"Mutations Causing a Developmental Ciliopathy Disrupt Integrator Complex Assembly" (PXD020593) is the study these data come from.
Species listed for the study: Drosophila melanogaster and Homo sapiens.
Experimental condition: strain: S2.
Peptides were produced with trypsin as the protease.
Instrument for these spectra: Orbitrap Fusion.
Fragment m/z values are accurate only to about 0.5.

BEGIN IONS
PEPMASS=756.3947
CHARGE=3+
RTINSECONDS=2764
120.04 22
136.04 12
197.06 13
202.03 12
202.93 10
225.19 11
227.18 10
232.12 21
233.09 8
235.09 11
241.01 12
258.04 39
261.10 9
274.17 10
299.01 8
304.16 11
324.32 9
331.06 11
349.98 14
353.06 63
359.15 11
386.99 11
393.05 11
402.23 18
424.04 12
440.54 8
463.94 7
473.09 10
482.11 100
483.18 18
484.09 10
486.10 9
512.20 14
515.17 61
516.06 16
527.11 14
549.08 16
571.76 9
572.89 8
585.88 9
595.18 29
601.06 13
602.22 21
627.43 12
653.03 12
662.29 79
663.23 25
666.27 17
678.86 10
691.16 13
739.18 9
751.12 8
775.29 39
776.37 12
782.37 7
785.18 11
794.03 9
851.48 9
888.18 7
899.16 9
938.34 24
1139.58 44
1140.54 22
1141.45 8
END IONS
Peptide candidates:
- (pyro)-QIQELASDFLSNYIFLAVGR [99%]
PTMs: cyclisation to pyroglutamate on the N-terminus | Elemental formula: C105H159N25O31 | Error: -0.5 ppm | Backbone bonds with an ion: 13 of 19 | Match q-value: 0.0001 | Measured neutral mass: 2266.162 Da | Order not shown by the fragments: Q1-I2, S7-L10, S11-N12, G19-R20
Peak annotations: 232.12 is y2; 331.06 is y3; 402.23 is y4; 515.17 is y5; 258.04 is y5^2; 662.29 is y6; 775.29 is y7; 938.34 is y8; 1139.58 is y10; 225.19 is b2; 353.06 is b3; 482.11 is b4; 595.18 is b5; 666.27 is b6; 463.94 is b4-H2O; 197.06 is a2; 120.04 is imm F; 136.04 is imm Y; 483.18 is b4 M+1; 516.06 is y5 M+1; 663.23 is y6 M+1; 776.37 is y7 M+1; 1140.54 is y10 M+1